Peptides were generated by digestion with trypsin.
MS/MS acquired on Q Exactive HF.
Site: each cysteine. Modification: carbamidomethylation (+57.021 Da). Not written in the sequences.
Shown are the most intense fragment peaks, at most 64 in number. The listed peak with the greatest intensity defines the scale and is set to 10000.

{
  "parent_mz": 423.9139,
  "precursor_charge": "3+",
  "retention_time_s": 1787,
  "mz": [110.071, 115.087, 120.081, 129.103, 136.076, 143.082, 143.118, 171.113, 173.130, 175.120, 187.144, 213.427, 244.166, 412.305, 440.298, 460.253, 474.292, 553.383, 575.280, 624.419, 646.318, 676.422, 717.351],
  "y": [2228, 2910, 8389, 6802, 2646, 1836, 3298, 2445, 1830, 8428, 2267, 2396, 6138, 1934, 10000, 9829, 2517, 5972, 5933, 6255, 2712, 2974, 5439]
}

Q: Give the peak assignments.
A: 175.120: y1+; 460.253: y4+; 575.280: y5+; 646.318: y6+; 717.351: y7+; 440.298: b4+; 553.383: b5+; 624.419: b6+; 120.081: b2-NH3++; 412.305: a4+; 115.087: int. AA-CO; 143.082: int. AA; 143.118: int. VA-CO; 171.113: int. VA

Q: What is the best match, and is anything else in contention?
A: RVAILAADGVER
Conf.: 0.99
Runners-up: none close

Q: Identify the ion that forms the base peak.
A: It is b4+ at m/z 440.298: the first 4 residues (RVAI), charge 1+.

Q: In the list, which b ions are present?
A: b4, b5 and b6.

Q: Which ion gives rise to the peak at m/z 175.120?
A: Assignment for m/z 175.120: y1+, i.e. the last residue (R), charge 1+.

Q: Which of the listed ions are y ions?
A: y1, y4, y5, y6 and y7.